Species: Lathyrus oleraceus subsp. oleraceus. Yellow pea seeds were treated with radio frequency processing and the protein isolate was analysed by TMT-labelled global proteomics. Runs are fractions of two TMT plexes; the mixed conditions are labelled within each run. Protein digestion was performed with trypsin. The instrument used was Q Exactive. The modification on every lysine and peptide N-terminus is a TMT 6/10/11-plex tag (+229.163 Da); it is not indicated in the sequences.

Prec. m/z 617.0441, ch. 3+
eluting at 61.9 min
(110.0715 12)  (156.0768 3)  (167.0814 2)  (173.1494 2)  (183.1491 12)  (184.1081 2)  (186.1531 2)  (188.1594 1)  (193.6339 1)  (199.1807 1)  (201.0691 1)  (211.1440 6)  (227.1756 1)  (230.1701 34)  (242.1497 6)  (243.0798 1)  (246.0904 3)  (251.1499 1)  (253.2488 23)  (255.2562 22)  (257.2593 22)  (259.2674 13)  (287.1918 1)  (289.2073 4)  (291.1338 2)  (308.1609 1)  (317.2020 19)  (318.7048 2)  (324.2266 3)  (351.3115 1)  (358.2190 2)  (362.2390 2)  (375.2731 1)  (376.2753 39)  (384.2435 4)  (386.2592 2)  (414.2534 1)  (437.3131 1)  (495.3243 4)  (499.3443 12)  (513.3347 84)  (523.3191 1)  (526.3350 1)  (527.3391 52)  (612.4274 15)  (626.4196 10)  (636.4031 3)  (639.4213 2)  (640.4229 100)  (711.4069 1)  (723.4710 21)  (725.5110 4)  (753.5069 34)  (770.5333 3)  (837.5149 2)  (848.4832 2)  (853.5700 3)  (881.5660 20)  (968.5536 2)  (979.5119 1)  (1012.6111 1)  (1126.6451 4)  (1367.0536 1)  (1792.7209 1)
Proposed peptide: SPLLLQMNPIHK
Confidence: high
Competing matches: none found
Mods: only the fixed ones
Molecular formula: C79[13C]8H147N19[15N]2O20S
Monoisotopic mass: 1848.1061 Da
Intensity explained: 80%
Bond coverage: 11 of 11
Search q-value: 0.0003
Order not fixed by the main ion series: none
Assignments:
(110.0715 12)(imm(H))  (156.0768 3)(?)  (167.0814 2)(?)  (173.1494 2)(?)  (183.1491 12)(int(PL-CO))  (184.1081 2)(?)  (186.1531 2)(?)  (188.1594 1)(?)  (193.6339 1)(?)  (199.1807 1)(int(LL-CO))  (201.0691 1)(?)  (211.1440 6)(int(PL))  (227.1756 1)(int(LL))  (230.1701 34)(cleaved tag)  (242.1497 6)(int(LQ))  (243.0798 1)(?)  (246.0904 3)(int(MN))  (251.1499 1)(int(IH))  (253.2488 23)(?)  (255.2562 22)(?)  (257.2593 22)(?)  (259.2674 13)(?)  (287.1918 1)(?)  (289.2073 4)(a(1))  (291.1338 2)(?)  (308.1609 1)(?)  (317.2020 19)(b(1))  (318.7048 2)(?)  (324.2266 3)(int(PLL))  (351.3115 1)(?)  (358.2190 2)(?)  (362.2390 2)(y(4)^2+)  (375.2731 1)(?)  (376.2753 39)(y(1))  (384.2435 4)(?)  (386.2592 2)(a(2))  (414.2534 1)(b(2))  (437.3131 1)(int(PLLL))  (495.3243 4)(y(2)-H2O)  (499.3443 12)(a(3))  (513.3347 84)(y(2))  (523.3191 1)(?)  (526.3350 1)(?)  (527.3391 52)(b(3))  (612.4274 15)(a(4))  (626.4196 10)(y(3))  (636.4031 3)(?)  (639.4213 2)(?)  (640.4229 100)(b(4))  (711.4069 1)(?)  (723.4710 21)(y(4))  (725.5110 4)(a(5))  (753.5069 34)(b(5))  (770.5333 3)(?)  (837.5149 2)(y(5))  (848.4832 2)(?)  (853.5700 3)(a(6))  (881.5660 20)(b(6))  (968.5536 2)(y(6))  (979.5119 1)(?)  (1012.6111 1)(b(7))  (1126.6451 4)(b(8))  (1367.0536 1)(?)  (1792.7209 1)(?)